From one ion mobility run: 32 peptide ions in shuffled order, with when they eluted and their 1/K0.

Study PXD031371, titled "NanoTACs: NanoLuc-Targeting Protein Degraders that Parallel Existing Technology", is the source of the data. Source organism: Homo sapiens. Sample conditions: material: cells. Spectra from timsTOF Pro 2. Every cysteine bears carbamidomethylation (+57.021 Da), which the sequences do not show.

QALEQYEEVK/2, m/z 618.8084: 50.4 min, 1/K0 0.912
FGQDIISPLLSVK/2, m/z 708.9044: 98.4 min, 1/K0 0.980
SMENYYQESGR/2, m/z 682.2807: 45.6 min, 1/K0 0.923
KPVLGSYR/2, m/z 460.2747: 34.7 min, 1/K0 0.794
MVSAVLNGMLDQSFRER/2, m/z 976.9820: 91.9 min, 1/K0 1.213
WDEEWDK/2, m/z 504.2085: 56.9 min, 1/K0 0.786
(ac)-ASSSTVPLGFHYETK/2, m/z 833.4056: 76.8 min, 1/K0 1.095
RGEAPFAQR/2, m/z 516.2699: 14.2 min, 1/K0 0.832
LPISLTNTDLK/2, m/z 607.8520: 76.9 min, 1/K0 0.933
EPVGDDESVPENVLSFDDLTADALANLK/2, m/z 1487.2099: 114.6 min, 1/K0 1.427
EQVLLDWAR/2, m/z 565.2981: 83.8 min, 1/K0 0.880
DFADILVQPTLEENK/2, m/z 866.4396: 98.3 min, 1/K0 1.075
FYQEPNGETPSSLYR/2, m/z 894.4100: 66.5 min, 1/K0 1.051
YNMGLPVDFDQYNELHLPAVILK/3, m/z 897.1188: 109.4 min, 1/K0 0.999
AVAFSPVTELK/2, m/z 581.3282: 73.7 min, 1/K0 0.897
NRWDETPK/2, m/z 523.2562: 34.6 min, 1/K0 0.838
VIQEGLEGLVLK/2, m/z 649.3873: 87.5 min, 1/K0 0.943
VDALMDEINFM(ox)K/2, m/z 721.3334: 87.8 min, 1/K0 0.961
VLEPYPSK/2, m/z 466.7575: 43.4 min, 1/K0 0.783
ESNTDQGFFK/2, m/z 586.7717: 49.3 min, 1/K0 0.878
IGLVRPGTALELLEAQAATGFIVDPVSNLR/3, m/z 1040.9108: 114.0 min, 1/K0 1.028
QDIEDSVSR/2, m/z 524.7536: 40.4 min, 1/K0 0.828
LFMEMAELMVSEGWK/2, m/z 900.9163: 113.2 min, 1/K0 1.087
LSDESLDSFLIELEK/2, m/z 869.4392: 108.9 min, 1/K0 1.067
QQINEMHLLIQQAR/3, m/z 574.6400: 71.2 min, 1/K0 0.838
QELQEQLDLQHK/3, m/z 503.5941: 51.4 min, 1/K0 0.772
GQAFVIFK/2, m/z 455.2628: 72.7 min, 1/K0 0.782
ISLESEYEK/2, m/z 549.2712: 51.8 min, 1/K0 0.873
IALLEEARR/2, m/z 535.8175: 50.5 min, 1/K0 0.871
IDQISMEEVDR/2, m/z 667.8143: 62.8 min, 1/K0 0.923
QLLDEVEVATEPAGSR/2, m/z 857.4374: 81.9 min, 1/K0 1.037
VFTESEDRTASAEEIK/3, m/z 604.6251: 48.6 min, 1/K0 0.834